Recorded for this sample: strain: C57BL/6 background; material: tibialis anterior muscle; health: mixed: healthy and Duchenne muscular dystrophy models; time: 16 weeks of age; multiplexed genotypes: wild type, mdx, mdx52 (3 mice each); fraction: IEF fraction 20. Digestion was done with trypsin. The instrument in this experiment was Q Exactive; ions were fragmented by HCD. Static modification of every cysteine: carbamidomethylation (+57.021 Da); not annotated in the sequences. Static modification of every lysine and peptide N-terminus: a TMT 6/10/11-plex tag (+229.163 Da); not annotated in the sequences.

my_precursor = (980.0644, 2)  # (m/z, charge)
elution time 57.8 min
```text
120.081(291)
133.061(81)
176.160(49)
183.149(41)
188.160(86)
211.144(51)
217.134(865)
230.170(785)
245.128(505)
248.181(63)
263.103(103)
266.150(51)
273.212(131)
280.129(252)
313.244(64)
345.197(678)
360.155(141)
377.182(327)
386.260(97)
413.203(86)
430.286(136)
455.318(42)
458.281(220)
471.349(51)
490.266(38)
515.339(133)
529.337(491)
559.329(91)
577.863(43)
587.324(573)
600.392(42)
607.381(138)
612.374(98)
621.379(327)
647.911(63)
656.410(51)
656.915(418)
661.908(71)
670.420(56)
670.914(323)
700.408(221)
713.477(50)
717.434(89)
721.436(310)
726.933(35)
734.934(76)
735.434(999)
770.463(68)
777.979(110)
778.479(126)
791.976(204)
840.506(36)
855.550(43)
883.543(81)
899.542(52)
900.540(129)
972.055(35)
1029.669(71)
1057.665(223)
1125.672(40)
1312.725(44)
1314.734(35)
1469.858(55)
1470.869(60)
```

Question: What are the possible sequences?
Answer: DIEIKPSVELPFN (0.99)

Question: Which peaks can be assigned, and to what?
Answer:
imm F	120.081
y1	133.061
internal-LP-CO	183.149
internal-LP	211.144
internal-PF-CO	217.134
intact tag	230.170
internal-PF	245.128
y2-NH3	263.103
y2	280.129
b1	345.197
y3-NH3	360.155
y3	377.182
internal-PSVE	413.203
a2	430.286
internal-KP	455.318
b2	458.281
internal-IK	471.349
y4	490.266
a3	559.329
b6++	577.863
b3	587.324
internal-EIK	600.392
b7-H2O++	612.374
b7++	621.379
b8-H2O++	661.908
b8++	670.914
b4	700.408
internal-IEIK	713.477
b9++	735.434
b10++	791.976
b11++	840.506
a5	1029.669
b5	1057.665
b9	1469.858
b9 iso1	1470.869

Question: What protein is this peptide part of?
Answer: Titin (Ttn, A2ASS6), residues 27179 to 27191.

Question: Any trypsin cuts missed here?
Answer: No.